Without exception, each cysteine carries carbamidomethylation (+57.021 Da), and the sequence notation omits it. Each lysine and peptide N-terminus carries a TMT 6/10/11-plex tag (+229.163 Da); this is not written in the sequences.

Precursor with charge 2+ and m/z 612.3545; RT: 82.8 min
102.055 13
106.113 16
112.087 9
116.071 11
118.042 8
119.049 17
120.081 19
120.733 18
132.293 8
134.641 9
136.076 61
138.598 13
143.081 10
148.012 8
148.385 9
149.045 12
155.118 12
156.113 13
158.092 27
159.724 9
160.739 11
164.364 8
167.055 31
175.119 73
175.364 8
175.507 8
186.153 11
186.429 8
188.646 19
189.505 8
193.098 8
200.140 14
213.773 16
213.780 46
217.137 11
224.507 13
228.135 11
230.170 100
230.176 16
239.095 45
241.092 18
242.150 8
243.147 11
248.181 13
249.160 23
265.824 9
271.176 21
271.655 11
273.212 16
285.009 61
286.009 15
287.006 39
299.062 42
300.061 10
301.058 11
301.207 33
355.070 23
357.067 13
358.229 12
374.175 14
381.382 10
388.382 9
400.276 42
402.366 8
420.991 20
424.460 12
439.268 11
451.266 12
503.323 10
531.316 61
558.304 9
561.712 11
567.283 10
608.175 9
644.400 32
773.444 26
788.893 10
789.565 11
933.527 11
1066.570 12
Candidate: AVMLEYLR (confidence 0.98)
Molecular formula: C53[13C]4H95N12[15N]O14S
Precursor error: -0.2 ppm
Intensity explained: 37%
Cleavages seen: 6 of 7
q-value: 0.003
Source protein: Protein penguin (peng, O61345)
Protein positions: 330-337
Taxon: Drosophila melanogaster
Termini: one end was not made by the enzyme
Ions assigned: immonium E = 102.055; immonium R-17 = 112.087; immonium Y = 136.076; y(1)-17 = 158.092; y(1) = 175.119; intact tag = 230.170; y(2)-17 = 271.176; a(1) = 273.212; b(1) = 301.207; internal MLE = 374.175; b(2) = 400.276; y(3) = 451.266; a(3) = 503.323; b(3) = 531.316; b(4) = 644.400; b(5) = 773.444

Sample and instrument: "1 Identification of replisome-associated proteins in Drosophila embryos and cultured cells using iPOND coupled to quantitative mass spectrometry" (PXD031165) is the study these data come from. The sample derives from Drosophila melanogaster. Experimental condition: material: whole embryos; time: 3-5 h after egg laying (post-MZT); extract: iPOND streptavidin pull-down of EdU-labelled nascent chromatin; multiplexed conditions: EdU pulse and thymidine chase replicates. Peptides were produced with trypsin as the protease. Peptide fragmentation: HCD.